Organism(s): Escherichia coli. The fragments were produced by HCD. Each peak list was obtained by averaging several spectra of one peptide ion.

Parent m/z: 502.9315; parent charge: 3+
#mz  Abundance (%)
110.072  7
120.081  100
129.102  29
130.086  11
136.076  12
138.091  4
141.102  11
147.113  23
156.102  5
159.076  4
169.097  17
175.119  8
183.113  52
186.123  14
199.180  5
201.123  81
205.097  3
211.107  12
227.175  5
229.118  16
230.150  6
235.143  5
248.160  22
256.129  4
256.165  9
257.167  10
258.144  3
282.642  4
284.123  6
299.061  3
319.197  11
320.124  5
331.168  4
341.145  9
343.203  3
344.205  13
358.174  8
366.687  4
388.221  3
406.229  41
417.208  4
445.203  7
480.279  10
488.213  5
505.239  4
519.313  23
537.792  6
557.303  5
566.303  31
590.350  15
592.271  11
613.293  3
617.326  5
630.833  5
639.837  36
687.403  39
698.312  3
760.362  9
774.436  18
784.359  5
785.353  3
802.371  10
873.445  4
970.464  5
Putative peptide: N(+0.98)LGYGVQLTPGSATK
Probability: 99%
Calculated mass: 1505.7726 Da
Bonds covered: 6 of 14
Peak assignments:
129.102,y1-H2O
130.086,y1-NH3
136.076,imm(Y)
147.113,y1
201.123,a2
211.107,b2-H2O
229.118,b2
230.150,y2-H2O
248.160,y2
256.129,internal TPG
258.144,a3
319.197,y3
388.221,y4-H2O
406.229,y4
488.213,b5-H2O
630.833,y13-H2O^2
639.837,y13^2
774.436,y8